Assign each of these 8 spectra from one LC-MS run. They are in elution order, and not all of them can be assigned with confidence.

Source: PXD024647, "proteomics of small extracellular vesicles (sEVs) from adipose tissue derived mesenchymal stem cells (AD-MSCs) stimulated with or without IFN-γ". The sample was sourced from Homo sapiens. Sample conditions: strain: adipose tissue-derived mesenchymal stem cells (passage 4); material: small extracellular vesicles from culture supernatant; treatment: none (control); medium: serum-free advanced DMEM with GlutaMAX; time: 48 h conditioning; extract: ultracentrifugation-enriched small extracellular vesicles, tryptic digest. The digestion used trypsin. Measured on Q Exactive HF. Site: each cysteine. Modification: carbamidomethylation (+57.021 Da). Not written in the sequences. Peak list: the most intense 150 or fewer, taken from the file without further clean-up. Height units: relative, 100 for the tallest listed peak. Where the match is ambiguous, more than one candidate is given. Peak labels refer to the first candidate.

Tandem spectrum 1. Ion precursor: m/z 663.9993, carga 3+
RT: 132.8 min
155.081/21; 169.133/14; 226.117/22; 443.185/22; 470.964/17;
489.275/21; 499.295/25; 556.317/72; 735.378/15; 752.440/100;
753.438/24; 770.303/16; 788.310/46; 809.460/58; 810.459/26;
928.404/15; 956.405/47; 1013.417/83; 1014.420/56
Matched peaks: 499.295 y5; 556.317 y6; 752.440 y8; 809.460 y9; 489.275 y11^2; 788.310 b8; 443.185 b9^2; 956.405 b10; 1013.417 b11; 770.303 b8-18; 928.404 a10; 155.081 internal GP; 226.117 internal GPA; 753.438 y8+i; 810.459 y9+i; 1014.420 b11+i
Sequence: (fo)-SGDRGETGPAGPAGPVGPVGAR (long shot); or S(fo)GDRGETGPAGPAGPVGPVGAR (long shot)
Localization is not certain.
Neutral mass: 1988.976 Da

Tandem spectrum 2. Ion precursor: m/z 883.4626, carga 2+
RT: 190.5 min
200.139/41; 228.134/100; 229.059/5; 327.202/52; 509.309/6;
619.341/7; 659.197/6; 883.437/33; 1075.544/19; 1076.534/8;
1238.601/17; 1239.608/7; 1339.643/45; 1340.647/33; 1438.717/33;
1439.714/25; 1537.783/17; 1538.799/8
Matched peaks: 1438.717 y12; 1537.783 y13; 228.134 b2; 327.202 b3; 200.139 a2; 1439.714 y12+i; 1538.799 y13+i
Sequence: LNVFDDGTLMIRNTR isolated at M+1 (toss-up)
Neutral mass: 1764.911 Da (M+1 peak)

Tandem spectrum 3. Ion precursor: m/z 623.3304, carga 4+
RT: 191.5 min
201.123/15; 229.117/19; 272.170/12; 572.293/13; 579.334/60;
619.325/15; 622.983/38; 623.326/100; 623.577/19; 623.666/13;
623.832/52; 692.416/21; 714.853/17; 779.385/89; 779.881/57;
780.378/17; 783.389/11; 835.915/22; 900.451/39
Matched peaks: none
Sequence: no reliable match
Neutral mass: 2489.292 Da

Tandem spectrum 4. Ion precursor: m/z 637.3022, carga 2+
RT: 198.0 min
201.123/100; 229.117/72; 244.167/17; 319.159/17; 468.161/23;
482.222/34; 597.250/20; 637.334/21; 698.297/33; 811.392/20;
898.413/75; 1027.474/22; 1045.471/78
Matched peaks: 319.159 y3; 482.222 y4; 597.250 y5; 698.297 y6; 898.413 y8; 1045.471 y9; 229.117 b2; 1027.474 y9-18; 201.123 a2
Sequence: VEFSLTDYGS(fo)K (very likely)
Calculated mass: 1272.5874 Da | Precursor mass error: +1.9 ppm | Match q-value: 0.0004 | Source protein: Collagen alpha-3(VI) chain (COL6A3, P12111) | Residues: 2685-2695 | Neutral mass: 1272.590 Da

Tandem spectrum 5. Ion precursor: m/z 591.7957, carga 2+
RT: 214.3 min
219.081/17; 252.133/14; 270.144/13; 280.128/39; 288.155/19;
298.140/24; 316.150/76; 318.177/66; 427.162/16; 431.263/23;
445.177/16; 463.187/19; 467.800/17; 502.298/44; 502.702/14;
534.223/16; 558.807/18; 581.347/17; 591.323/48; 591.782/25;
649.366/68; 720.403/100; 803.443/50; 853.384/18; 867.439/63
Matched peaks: 318.177 y3; 431.263 y4; 502.298 y5; 649.366 y6; 720.403 y7; 867.439 y8; 316.150 b3; 463.187 b4; 534.223 b5; 803.443 y8-64; 298.140 b3-18; 445.177 b4-18; 288.155 a3; 219.081 internal M(ox)A
Sequence: (fo)-SSIM(ox)AFAIGNK (likely)
Neutral mass: 1181.577 Da

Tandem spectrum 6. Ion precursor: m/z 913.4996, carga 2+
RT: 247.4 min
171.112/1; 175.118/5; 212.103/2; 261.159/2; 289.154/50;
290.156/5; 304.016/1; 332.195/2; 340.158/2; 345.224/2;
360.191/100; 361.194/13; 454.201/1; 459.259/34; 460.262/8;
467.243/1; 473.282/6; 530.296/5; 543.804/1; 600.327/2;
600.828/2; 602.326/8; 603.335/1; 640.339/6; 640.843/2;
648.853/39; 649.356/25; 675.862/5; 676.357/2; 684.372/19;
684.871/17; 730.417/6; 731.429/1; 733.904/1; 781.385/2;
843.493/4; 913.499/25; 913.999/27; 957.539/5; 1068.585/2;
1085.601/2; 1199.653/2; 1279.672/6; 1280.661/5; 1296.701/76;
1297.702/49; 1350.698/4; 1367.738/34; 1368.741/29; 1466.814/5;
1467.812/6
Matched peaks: 175.118 y1; 345.224 y3; 473.282 y4; 602.326 y5; 730.417 y6; 843.493 y7; 957.539 y8; 1085.601 y9; 1199.653 y10; 600.327 y10^2; 1296.701 y11; 648.853 y11^2; 1367.738 y12; 684.372 y12^2; 1466.814 y13; 733.904 y13^2; 289.154 b2; 360.191 b3; 459.259 b4; 530.296 b5; 1068.585 y9-17; 1279.672 y11-17; 640.339 y11-17^2; 1350.698 y12-17; 675.862 y12-17^2; 261.159 a2; 332.195 a3; 913.499 precursor^2; 171.112 internal AV; 212.103 internal PN; 340.158 internal PNQ; 454.201 internal PNQN; 290.156 b2+i; 361.194 b3+i; 460.262 b4+i; 600.828 y10^2+i; 603.335 y5+i; 640.843 y11-17^2+i; 649.356 y11^2+i; 684.871 y12^2+i; 913.999 precursor^2+i; 1297.702 y11+i; 1368.741 y12+i; 1467.812 y13+i
Sequence: (fo)-LFAVAPNQNLKEQGLR (very likely)
Calculated mass: 1824.9846 Da | Precursor mass error: +0.0 ppm | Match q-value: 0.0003 | Source protein: Collagen alpha-2(VI) chain (COL6A2, P12110) | Residues: 187-202 | Neutral mass: 1824.985 Da

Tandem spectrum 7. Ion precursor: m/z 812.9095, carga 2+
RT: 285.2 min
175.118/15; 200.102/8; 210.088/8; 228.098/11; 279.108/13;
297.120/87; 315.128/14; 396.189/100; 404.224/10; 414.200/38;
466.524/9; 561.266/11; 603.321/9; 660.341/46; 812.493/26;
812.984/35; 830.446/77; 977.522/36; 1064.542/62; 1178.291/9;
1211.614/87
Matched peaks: 175.118 y1; 404.224 y4; 603.321 y6; 660.341 y7; 830.446 y9; 977.522 y10; 1064.542 y11; 1211.614 y12; 228.098 b2; 315.128 b3; 414.200 b4; 561.266 b5; 210.088 b2-18; 297.120 b3-18; 396.189 b4-18; 200.102 a2
Sequence: (fo)-QASVFSFGLGAQAASR (very likely)
Calculated mass: 1623.8005 Da | Precursor mass error: +2.4 ppm | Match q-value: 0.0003 | Source protein: Collagen alpha-3(VI) chain (COL6A3, P12111) | Residues: 371-386 | Neutral mass: 1623.804 Da

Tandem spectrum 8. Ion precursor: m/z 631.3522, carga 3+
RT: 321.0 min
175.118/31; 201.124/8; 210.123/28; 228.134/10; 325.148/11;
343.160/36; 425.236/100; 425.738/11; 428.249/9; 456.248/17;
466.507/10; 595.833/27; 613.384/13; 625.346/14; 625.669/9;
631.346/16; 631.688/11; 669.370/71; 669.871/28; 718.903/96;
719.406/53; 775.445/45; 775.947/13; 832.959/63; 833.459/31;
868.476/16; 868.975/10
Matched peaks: 175.118 y1; 425.236 y7^2; 595.833 y10^2; 669.370 y11^2; 718.903 y12^2; 775.445 y13^2; 832.959 y14^2; 868.476 y15^2; 228.134 b2; 343.160 b3; 456.248 b4; 210.123 b2-18; 325.148 b3-18; 428.249 a4; 625.346 precursor-18^3; 625.669 precursor-17^3; 631.346 precursor^3; 201.124 internal SI; 425.738 y7^2+i; 669.871 y11^2+i; 719.406 y12^2+i; 775.947 y13^2+i; 833.459 y14^2+i; 868.975 y15^2+i
Sequence: (fo)-KADIVFLLDGSINFRR (likely); or K(fo)ADIVFLLDGSINFRR (long shot)
Localization is not certain.
Source protein: Collagen alpha-3(VI) chain (COL6A3, P12111) | Residues: 1637-1652 | Neutral mass: 1891.035 Da